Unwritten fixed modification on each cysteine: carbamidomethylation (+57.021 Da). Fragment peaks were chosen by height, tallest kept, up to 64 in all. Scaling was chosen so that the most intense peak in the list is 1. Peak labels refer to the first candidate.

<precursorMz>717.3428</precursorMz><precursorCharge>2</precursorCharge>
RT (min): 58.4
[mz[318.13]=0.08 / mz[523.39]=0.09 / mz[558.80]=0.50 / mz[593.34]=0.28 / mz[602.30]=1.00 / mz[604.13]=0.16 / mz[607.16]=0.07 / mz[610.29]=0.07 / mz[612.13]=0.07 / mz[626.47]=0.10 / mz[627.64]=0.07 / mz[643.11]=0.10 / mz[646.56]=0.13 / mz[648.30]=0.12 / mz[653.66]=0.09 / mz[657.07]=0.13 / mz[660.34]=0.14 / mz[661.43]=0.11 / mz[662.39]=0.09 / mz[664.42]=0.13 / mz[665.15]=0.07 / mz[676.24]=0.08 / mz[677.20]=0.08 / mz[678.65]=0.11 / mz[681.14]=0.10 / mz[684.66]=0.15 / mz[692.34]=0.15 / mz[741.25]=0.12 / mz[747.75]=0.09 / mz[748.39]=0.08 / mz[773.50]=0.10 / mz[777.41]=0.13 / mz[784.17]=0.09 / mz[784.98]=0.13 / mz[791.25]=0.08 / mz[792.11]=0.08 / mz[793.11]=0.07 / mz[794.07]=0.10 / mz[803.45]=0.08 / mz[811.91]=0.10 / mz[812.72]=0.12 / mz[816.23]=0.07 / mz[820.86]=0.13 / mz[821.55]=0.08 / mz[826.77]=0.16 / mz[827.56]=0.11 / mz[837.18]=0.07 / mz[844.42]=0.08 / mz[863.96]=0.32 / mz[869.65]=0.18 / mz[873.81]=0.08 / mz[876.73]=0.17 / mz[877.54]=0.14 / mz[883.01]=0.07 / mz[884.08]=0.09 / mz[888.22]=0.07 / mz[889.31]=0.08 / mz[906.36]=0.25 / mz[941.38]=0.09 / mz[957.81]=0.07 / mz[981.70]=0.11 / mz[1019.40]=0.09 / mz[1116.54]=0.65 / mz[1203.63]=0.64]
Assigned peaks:
y11++	602.30
y10	1116.54
y11	1203.63
y10++	558.80
y8	906.36
y7	777.41
y9	1019.40
b3	318.13
y8-NH3	889.31
Peptide candidates:
1. MVSPIES[Formyl]AEDLSK (medium)
2. MVSPIESAEDLS[Formyl]K (very low)
Too few site-determining ions to place the modification firmly.

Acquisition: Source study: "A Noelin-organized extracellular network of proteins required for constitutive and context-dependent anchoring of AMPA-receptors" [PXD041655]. The study's record names Mus musculus and Rattus norvegicus. Recorded for this sample: method: Orbitrap Elite, nanoLC-MS/MS, CID top-10, positive; genotype: Noelin-1/2/3 triple knockout; treatment: affinity purification with anti-GluA1-4 antibody mix. The protein sample was treated with trypsin for digestion. Peptide fragmentation: CID. Low-resolution MS/MS; allow 0.5 m/z on fragment masses.